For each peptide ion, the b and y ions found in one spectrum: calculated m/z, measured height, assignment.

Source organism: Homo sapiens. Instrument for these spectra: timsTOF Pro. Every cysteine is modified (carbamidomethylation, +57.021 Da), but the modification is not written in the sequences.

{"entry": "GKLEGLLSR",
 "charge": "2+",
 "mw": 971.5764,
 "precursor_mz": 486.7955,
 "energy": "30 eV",
 "data": [[262.151, 10, "y2"], [299.208, 18, "b3"], [428.250, 26, "b4"], [488.319, 9, "y4"], [545.341, 61, "y5"], [674.383, 100, "y6"], [711.440, 24, "b7"], [787.467, 41, "y7"]]}

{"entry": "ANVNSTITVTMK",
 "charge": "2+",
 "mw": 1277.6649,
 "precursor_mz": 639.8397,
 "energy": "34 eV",
 "data": [[379.201, 100, "y3"], [579.317, 64, "y5"], [692.401, 64, "y6"], [700.362, 94, "b7"], [880.481, 78, "y8"], [994.524, 90, "y9"]]}

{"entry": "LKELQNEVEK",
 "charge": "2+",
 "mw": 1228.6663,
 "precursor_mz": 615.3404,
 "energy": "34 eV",
 "data": [[242.186, 26, "b2"], [276.155, 26, "y2"], [371.229, 30, "b3"], [375.224, 17, "y3"], [484.313, 21, "b4"], [504.266, 25, "y4"], [612.372, 15, "b5"], [618.309, 44, "y5"], [726.414, 14, "b6"], [746.368, 37, "y6"], [855.457, 26, "b7"], [859.452, 100, "y7"], [954.525, 28, "b8"], [988.495, 87, "y8"], [1083.568, 27, "b9"], [1116.589, 13, "y9"]]}

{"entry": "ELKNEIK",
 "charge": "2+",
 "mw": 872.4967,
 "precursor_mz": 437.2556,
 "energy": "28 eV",
 "data": [[260.197, 100, "y2"], [389.239, 58, "y3"], [485.272, 83, "b4"], [503.282, 88, "y4"], [614.314, 41, "b5"], [631.377, 94, "y5"], [744.461, 56, "y6"]]}

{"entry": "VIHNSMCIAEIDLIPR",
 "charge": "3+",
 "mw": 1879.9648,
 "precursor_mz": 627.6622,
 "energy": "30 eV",
 "data": [[385.256, 43, "y3"], [421.686, 100, "b7++"], [498.340, 8, "y4"], [613.367, 89, "y5"], [682.334, 37, "b6"], [726.451, 56, "y6"], [855.493, 69, "y7"], [926.531, 66, "y8"], [1039.615, 39, "y9"]]}

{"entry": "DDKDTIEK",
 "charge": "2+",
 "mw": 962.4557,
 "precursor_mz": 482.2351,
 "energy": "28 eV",
 "data": [[276.155, 69, "y2"], [389.239, 20, "y3"], [474.183, 52, "b4"], [490.287, 100, "y4"], [575.231, 21, "b5"], [605.314, 28, "y5"], [688.315, 55, "b6"], [733.409, 56, "y6"], [817.357, 33, "b7"], [848.436, 67, "y7"]]}

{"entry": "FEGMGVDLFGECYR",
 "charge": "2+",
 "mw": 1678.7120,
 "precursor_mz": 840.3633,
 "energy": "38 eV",
 "data": [[334.140, 76, "b3"], [338.182, 71, "y2"], [465.180, 44, "b4"], [498.213, 79, "y3"], [522.202, 87, "b5"], [621.270, 75, "b6"], [627.255, 65, "y4"], [684.277, 91, "y5"], [736.297, 88, "b7"], [831.345, 32, "y6"], [849.381, 68, "b8"], [944.429, 50, "y7"], [996.450, 65, "b9"], [1059.456, 59, "y8"], [1158.525, 31, "y9"], [1215.546, 100, "y10"], [1346.587, 33, "y11"], [1403.608, 78, "y12"], [1505.608, 95, "b13"]]}